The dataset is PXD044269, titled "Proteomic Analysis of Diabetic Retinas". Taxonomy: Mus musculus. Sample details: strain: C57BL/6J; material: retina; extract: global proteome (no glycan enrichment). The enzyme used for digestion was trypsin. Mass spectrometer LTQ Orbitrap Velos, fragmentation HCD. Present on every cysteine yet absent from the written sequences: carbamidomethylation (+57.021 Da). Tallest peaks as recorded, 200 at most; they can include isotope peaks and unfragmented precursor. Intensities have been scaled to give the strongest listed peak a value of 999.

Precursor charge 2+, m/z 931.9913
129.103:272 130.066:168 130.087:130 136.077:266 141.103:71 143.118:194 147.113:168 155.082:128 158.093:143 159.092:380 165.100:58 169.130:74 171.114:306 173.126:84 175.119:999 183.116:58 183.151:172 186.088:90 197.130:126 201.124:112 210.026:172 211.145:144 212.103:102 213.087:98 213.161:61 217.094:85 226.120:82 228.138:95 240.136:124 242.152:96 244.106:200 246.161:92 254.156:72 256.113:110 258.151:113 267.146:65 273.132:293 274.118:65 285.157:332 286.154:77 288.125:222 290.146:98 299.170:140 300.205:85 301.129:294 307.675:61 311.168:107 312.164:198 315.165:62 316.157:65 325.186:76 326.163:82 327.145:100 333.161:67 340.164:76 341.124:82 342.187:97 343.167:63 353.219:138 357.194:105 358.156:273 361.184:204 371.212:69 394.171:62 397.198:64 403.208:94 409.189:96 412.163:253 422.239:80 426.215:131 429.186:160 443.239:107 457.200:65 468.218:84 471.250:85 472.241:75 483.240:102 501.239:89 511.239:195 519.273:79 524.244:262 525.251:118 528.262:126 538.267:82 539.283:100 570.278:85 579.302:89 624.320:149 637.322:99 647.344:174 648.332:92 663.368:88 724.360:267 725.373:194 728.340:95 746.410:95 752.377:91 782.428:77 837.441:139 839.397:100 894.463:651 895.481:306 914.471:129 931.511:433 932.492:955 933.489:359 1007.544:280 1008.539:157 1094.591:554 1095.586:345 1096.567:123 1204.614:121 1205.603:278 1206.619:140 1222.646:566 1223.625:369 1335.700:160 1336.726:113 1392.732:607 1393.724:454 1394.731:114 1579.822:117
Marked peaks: 175.119 is y1; 290.146 is y2; 361.184 is y3; 524.244 is y4; 637.322 is y5; 724.360 is y6; 837.441 is y7; 894.463 is y8; 1007.544 is y9; 1094.591 is y10; 1222.646 is y11; 1335.700 is y12; 1392.732 is y13; 171.114 is b2; 285.157 is b3; 528.262 is b5; 158.093 is y1-NH3; 343.167 is y3-H2O; 539.283 is y10-NH3^2+; 1204.614 is y11-H2O; 1205.603 is y11-NH3; 267.146 is b3-H2O; 511.239 is b5-NH3; 624.320 is b6-NH3; 752.377 is b7-NH3; 839.397 is b8-NH3; 143.118 is a2; 173.126 is SL-CO internal; 186.088 is AN internal; 201.124 is SL internal; 242.152 is IQ internal; 244.106 is WG internal; 299.170 is GIQ internal; 301.129 is NW internal; 357.194 is WGI internal; 429.186 is ANWG internal; 136.077 is imm. Y; 159.092 is imm. W; 525.251 is y4 isotope; 1008.539 is y9 isotope; 1095.586 is y10 isotope; 1393.724 is y13 isotope; 1394.731 is y13 2nd isotope
Potential peptides:
  VANWGIQSLGLSLYADR, probability 99%
Theoretical neutral mass: 1861.9686 Da | Precursor error: -0.3 ppm | Intensity explained: 49% | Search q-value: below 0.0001 | From protein: Retinal-specific phospholipid-transporting ATPase ABCA4 (Abca4, O35600) | Location: 2049-2065 | Protein's organism: Mus musculus | Measured neutral mass: 1861.968 Da | Stretches of unproven order: V1-A2